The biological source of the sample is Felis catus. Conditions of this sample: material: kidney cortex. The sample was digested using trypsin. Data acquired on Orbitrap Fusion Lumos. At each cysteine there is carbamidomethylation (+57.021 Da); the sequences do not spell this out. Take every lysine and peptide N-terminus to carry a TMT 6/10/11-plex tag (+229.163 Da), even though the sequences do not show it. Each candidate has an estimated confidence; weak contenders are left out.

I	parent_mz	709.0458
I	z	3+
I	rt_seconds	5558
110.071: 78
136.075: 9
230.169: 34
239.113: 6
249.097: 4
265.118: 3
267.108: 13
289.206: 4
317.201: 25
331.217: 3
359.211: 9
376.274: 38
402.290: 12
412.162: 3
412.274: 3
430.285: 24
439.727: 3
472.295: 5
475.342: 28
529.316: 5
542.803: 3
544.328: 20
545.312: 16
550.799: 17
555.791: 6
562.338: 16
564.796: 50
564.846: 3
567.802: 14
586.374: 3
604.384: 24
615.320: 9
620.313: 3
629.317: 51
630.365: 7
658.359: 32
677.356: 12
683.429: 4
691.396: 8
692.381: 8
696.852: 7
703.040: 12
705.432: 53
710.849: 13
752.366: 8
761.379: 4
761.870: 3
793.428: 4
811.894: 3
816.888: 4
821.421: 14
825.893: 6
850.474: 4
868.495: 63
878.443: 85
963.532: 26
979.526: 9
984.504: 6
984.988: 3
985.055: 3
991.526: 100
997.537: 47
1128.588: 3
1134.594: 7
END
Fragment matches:
m/z 991.526: b7
m/z 878.443: b6
m/z 110.071: immonium H
m/z 868.495: y5
m/z 705.432: y4
m/z 629.317: b9^2
m/z 564.796: b8^2
m/z 997.537: y6
m/z 376.274: y1
m/z 230.169: tag ion
m/z 658.359: b4
m/z 475.342: y2
m/z 963.532: a7
m/z 604.384: y3
m/z 821.421: b5
m/z 567.802: y7^2
m/z 710.849: b10^2
m/z 267.108: internal HE
m/z 703.040: p-H2O^3
m/z 979.526: y6-H2O
m/z 136.075: immonium Y
m/z 359.211: b1
m/z 752.366: b11-H2O^2
m/z 1134.594: y7
m/z 630.365: a4
m/z 239.113: internal HE-CO
m/z 555.791: b8-H2O^2
m/z 825.893: b12^2
m/z 529.316: b3
m/z 472.295: b2
m/z 249.097: internal HE-H2O
m/z 816.888: b12-H2O^2
m/z 793.428: a5
m/z 761.379: b11^2
m/z 586.374: y3-H2O
m/z 620.313: b9-H2O^2
m/z 1128.588: b8
m/z 265.118: internal YT
m/z 331.217: a1
Proposed sequence: ELGEYGLHEYTEVK
P(correct): 0.99
Modifications: only the fixed ones
Molecular formula: C91[13C]8H151N19[15N]2O30
Calculated mass: 2124.1145 Da
Mass error: +0.5 ppm
Bonds covered: 13 of 13
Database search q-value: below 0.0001
Protein's organism: Felis catus
Observed mass: 2124.116 Da
Residues the ladder does not order: none